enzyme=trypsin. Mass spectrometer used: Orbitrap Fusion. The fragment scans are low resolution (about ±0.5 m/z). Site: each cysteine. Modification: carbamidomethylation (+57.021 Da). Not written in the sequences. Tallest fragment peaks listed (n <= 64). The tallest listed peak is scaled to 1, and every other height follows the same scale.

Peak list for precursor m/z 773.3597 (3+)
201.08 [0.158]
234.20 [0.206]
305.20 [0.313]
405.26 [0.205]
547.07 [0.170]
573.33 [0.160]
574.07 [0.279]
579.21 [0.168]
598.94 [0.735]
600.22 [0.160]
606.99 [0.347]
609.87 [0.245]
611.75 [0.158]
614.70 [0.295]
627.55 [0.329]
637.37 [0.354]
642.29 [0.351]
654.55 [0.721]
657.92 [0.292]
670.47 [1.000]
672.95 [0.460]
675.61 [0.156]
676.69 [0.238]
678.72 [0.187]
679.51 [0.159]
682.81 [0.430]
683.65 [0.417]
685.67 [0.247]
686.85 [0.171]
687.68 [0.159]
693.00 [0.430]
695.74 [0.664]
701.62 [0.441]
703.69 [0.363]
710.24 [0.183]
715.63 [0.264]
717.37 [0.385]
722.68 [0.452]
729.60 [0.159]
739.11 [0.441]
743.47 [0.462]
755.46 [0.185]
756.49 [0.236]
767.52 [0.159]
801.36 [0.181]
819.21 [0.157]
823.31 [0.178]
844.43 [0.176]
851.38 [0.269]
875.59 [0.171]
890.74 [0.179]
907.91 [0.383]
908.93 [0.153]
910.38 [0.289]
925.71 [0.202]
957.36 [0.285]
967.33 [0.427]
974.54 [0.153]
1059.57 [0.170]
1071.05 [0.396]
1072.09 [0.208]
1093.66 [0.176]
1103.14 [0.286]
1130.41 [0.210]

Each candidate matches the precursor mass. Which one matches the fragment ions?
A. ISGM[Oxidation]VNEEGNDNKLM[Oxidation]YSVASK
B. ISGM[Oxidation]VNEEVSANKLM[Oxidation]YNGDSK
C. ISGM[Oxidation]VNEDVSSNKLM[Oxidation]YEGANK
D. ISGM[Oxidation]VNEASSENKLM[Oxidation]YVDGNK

A. Matched b and y ions stand at 13 for A, 10 for B, 9 for C and 11 for D.

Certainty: high, 99%
Fragment ions: y2 234.20; y3 305.20; y6 654.55; y7 801.36; y10^2 579.21; y15^2 851.38; y16^2 907.91; y17^2 957.36; y19^2 1059.57; y20^2 1103.14; b2 201.08; b4 405.26; prec-18^3 767.52